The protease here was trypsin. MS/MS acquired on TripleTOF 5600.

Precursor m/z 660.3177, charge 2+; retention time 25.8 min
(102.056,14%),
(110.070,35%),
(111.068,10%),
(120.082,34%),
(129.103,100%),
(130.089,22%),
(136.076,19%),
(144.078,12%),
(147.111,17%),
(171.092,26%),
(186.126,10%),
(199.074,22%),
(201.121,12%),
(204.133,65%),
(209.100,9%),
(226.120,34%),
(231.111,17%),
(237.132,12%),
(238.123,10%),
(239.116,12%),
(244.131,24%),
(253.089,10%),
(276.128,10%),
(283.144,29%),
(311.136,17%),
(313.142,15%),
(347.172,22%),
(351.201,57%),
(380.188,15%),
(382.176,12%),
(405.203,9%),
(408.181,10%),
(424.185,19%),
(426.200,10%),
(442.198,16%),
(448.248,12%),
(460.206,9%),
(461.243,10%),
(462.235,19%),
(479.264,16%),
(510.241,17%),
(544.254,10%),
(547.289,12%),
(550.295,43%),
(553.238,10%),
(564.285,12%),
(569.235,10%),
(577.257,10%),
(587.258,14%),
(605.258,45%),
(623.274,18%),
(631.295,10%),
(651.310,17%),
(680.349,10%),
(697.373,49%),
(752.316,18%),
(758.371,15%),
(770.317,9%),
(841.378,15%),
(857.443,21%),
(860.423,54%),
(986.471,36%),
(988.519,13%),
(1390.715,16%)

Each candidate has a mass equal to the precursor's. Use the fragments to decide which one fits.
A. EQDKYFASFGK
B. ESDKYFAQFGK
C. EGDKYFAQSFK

B; ESDKYFAQFGK.

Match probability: 99%
What each peak is:
129.103,y1-H2O
204.133,y2
351.201,y3
860.423,y7
697.373,y6
605.258,b5-H2O
550.295,y5
120.082,imm F
283.144,int. YF-CO
347.172,int. FAQ
199.074,b2-H2O
136.076,imm Y
462.235,y4-NH3
623.274,b5
752.316,b6-H2O
651.310,p-H2O²⁺
311.136,int. YF
147.111,y1
442.198,b4-H2O
479.264,y4
841.378,b7
587.258,b10²⁺
102.056,a1
988.519,y8
382.176,int. YFA
680.349,y6-NH3
770.317,b6
460.206,b4